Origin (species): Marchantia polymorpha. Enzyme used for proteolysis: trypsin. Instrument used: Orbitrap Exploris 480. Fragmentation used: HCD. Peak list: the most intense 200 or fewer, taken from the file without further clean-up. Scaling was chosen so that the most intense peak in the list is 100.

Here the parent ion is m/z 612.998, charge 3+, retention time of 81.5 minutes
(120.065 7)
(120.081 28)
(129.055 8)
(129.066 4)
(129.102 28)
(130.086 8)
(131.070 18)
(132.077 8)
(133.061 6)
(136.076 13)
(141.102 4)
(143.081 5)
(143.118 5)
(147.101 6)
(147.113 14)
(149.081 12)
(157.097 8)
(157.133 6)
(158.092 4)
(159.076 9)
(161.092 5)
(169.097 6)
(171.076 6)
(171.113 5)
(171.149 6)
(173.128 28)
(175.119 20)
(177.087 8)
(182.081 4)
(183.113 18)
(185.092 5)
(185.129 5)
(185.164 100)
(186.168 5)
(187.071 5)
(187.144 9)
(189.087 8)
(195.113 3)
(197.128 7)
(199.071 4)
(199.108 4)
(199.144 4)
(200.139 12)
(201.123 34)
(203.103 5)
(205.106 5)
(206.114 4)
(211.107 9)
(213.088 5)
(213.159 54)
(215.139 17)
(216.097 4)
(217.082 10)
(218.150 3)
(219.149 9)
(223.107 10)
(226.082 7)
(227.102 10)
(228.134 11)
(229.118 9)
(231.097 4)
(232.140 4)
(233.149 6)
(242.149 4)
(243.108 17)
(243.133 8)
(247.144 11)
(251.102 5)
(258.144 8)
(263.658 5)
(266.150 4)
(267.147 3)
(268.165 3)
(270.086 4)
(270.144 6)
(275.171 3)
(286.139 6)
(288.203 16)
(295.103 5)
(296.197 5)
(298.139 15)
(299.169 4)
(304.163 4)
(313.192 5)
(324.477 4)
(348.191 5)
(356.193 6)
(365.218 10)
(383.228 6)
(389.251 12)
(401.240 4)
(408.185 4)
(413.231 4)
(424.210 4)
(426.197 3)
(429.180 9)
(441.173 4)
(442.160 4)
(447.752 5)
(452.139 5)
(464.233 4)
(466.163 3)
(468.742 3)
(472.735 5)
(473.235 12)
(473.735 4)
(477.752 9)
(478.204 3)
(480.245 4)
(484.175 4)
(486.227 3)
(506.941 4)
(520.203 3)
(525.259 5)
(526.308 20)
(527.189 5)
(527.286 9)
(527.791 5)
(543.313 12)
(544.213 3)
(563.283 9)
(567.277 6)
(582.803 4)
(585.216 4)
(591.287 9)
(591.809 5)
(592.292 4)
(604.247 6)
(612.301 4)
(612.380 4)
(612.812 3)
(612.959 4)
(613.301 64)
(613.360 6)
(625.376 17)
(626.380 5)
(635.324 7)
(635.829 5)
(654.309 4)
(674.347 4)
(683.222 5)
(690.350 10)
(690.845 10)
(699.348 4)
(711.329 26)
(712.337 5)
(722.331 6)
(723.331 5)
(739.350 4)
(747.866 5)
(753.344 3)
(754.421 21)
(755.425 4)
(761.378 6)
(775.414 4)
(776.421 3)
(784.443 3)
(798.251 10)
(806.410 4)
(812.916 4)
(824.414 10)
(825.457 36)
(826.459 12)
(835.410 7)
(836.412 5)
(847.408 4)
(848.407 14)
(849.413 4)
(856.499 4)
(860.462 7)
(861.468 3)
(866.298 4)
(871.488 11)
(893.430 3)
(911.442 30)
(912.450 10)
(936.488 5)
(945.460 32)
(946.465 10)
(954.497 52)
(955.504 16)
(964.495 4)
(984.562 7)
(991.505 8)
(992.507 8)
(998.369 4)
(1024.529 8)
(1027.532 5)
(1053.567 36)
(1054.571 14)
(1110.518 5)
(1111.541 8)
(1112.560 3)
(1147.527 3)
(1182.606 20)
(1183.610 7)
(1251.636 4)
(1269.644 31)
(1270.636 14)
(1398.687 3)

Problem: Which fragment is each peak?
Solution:
158.09 → y_1-NH3
175.12 → y_1
185.16 → a_2
186.17 → a_2 M+1
213.16 → b_2
263.66 → y_4++
288.20 → y_2
313.19 → y_5++
356.19 → int(LNQ)
389.25 → y_3
413.23 → y_7++
477.75 → y_8++
526.31 → y_4
527.29 → y_9++
527.79 → y_9++ M+1
582.80 → y_10-H2O++
591.81 → y_10++
625.38 → y_5
626.38 → y_5 M+1
635.32 → y_11++
635.83 → y_11++ M+1
690.35 → y_12-H2O++
699.35 → y_12++
747.87 → y_13-NH3++
754.42 → y_6
755.43 → y_6 M+1
812.92 → y_14++
825.46 → y_7
826.46 → y_7 M+1
936.49 → y_8-H2O
954.50 → y_8
955.50 → y_8 M+1
1053.57 → y_9
1054.57 → y_9 M+1
1182.61 → y_10
1183.61 → y_10 M+1
1251.64 → y_11-H2O
1269.64 → y_11
1270.64 → y_11 M+1

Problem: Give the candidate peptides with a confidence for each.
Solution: LVLNQSEVEAEVHTLR (prob. 0.99)

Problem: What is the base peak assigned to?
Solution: m/z 185.164 corresponds to a_2, i.e. the first 2 residues (LV), charge 1+, minus CO.

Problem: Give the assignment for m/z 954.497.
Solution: The peak at m/z 954.497 belongs to y_8, i.e. the last 8 residues (EAEVHTLR), charge 1+.

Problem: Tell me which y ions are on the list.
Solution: y1, y2, y3, y4, y5, y6, y7, y8, y9, y10, y11, y12 and y14.

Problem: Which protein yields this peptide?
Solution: Uncharacterized protein (AXG93_399s1250, A0A176WL04), residues 617 to 632.